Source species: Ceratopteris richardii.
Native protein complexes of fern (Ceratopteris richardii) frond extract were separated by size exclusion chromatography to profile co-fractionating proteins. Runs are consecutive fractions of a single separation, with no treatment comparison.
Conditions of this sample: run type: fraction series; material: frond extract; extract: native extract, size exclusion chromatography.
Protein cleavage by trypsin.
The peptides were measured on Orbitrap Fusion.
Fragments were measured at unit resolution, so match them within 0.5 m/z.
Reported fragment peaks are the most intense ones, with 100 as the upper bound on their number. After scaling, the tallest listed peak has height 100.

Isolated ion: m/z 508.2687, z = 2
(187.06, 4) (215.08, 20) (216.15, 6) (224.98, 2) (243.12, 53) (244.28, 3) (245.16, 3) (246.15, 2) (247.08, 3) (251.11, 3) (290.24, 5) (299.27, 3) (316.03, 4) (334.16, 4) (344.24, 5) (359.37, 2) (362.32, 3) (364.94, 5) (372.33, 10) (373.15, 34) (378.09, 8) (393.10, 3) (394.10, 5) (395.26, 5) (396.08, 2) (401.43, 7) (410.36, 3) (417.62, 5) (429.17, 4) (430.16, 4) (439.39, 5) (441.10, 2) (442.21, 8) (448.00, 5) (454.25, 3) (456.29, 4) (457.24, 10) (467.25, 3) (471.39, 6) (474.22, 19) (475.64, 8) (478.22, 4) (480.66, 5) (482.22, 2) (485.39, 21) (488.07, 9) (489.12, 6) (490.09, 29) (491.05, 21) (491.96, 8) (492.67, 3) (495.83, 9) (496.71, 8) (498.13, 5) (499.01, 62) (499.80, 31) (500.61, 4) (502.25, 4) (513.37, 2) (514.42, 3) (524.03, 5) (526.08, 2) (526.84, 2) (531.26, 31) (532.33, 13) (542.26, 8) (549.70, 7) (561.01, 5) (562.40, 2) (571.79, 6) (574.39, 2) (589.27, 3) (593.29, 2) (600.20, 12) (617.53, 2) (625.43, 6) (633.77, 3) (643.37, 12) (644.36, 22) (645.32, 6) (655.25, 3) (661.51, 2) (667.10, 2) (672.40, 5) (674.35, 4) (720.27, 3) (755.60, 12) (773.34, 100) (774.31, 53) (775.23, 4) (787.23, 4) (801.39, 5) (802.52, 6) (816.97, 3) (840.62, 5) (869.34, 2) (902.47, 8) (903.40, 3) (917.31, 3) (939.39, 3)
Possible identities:
1. IEEIGTPEK (prob. 0.99)
Elemental formula: C44H74N10O17
Monoisotopic mass: 1014.5233 Da
Precursor error: -0.5 ppm
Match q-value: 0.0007
Organism: Ceratopteris richardii
Measured neutral mass: 1014.523 Da
Residues the ladder does not order: P7-E8
Fragment annotation: 373.15 y(3); 474.22 y(4); 531.26 y(5); 644.36 y(6); 773.34 y(7); 902.47 y(8); 243.12 b(2); 372.33 b(3); 485.39 b(4); 542.26 b(5); 643.37 b(6); 869.34 b(8); 467.25 b(4)-H2O; 215.08 a(2); 344.24 a(3); 457.24 y(4)-NH3 or a(4); 499.01 parent-H2O^2; 532.33 y(5) M+1; 645.32 y(6) M+1; 774.31 y(7) M+1; 903.40 y(8) M+1